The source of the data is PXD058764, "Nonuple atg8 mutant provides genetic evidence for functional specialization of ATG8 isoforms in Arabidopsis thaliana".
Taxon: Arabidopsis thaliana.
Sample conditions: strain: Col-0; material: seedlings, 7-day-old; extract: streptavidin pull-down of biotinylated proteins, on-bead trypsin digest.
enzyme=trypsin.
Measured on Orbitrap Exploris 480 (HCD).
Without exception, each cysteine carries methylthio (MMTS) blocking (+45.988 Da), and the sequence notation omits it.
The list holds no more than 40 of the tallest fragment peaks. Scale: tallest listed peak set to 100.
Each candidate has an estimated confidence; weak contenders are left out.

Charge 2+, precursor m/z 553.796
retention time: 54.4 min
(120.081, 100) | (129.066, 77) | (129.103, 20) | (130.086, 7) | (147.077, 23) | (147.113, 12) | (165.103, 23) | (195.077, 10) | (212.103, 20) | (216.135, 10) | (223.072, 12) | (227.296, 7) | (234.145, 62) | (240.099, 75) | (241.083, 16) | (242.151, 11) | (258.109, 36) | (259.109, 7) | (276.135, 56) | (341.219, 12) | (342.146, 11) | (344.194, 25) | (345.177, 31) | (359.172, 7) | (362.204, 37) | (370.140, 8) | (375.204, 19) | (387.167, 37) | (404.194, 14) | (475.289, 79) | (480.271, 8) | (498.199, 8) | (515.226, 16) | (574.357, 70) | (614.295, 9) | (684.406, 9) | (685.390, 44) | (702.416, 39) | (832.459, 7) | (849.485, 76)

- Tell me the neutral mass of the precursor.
  The expression (m/z − 1.00728) × 2 evaluates to 1105.577 Da.

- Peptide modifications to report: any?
  No, nothing to report.

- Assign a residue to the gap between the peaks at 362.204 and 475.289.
  Taking the difference yields 113.085, in agreement with leucine or isoleucine (L/I), residue mass 113.084.

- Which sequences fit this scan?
  EQFQVLQSK
Conf.: 99%

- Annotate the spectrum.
    120.081 F immonium
  129.103 y1-18
  130.086 y1-17
  147.113 y1
  216.135 y2-18
  234.145 y2
  240.099 b2-18
  241.083 b2-17
  242.151 internal LQ
  258.109 b2
  276.135 internal QF
  341.219 internal QVL
  344.194 y3-18
  345.177 y3-17
  362.204 y3
  375.204 internal FQV
  387.167 b3-18
  404.194 internal QFQ
  475.289 y4
  480.271 y8-18^2
  515.226 b4-18
  574.357 y5
  614.295 b5-18
  684.406 y6-18
  685.390 y6-17
  702.416 y6
  832.459 y7-17
  849.485 y7

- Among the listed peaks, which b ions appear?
  b2.

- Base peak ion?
  m/z 120.081 = F immonium; the immonium ion of phenylalanine.

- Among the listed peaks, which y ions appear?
  y1, y2, y3, y4, y5, y6 and y7.